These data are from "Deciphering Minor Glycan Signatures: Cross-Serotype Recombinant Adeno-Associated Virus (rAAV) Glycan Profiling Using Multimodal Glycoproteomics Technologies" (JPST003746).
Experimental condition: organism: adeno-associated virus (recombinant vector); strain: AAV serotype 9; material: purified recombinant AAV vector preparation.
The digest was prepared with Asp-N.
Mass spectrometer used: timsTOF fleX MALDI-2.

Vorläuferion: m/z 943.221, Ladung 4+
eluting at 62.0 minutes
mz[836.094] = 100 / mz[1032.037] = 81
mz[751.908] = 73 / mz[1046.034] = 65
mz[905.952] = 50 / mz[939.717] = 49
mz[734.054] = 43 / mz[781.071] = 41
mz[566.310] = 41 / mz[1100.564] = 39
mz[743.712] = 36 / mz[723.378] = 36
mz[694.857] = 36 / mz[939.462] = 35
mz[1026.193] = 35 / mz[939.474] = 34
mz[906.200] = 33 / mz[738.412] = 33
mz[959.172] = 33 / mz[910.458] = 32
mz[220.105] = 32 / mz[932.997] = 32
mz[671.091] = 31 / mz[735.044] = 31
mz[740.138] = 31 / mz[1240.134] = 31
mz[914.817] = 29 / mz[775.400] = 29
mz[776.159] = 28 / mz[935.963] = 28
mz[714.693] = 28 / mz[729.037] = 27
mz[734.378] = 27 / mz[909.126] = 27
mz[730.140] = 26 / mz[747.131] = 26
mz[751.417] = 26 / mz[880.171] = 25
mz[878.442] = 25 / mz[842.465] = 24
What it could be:
- DRVITTSTRTWALPTYNNHLYKQISNSTSGGSSN (low)
Neutral mass: 3768.855 Da
Fragment ions:
mz[836.094] = 100 unknown / mz[1032.037] = 81 unknown
mz[751.908] = 73 unknown / mz[1046.034] = 65 b18++
mz[905.952] = 50 unknown / mz[939.717] = 49 unknown
mz[734.054] = 43 unknown / mz[781.071] = 41 b20+++
mz[566.310] = 41 b10++ / mz[1100.564] = 39 unknown
mz[743.712] = 36 unknown / mz[723.378] = 36 unknown
mz[694.857] = 36 b12++ / mz[939.462] = 35 unknown
mz[1026.193] = 35 unknown / mz[939.474] = 34 unknown
mz[906.200] = 33 unknown / mz[738.412] = 33 unknown
mz[959.172] = 33 unknown / mz[910.458] = 32 unknown
mz[220.105] = 32 unknown / mz[932.997] = 32 unknown
mz[671.091] = 31 unknown / mz[735.044] = 31 unknown
mz[740.138] = 31 unknown / mz[1240.134] = 31 unknown
mz[914.817] = 29 unknown / mz[775.400] = 29 unknown
mz[776.159] = 28 unknown / mz[935.963] = 28 unknown
mz[714.693] = 28 unknown / mz[729.037] = 27 unknown
mz[734.378] = 27 unknown / mz[909.126] = 27 unknown
mz[730.140] = 26 unknown / mz[747.131] = 26 unknown
mz[751.417] = 26 b13++ / mz[880.171] = 25 unknown
mz[878.442] = 25 unknown / mz[842.465] = 24 unknown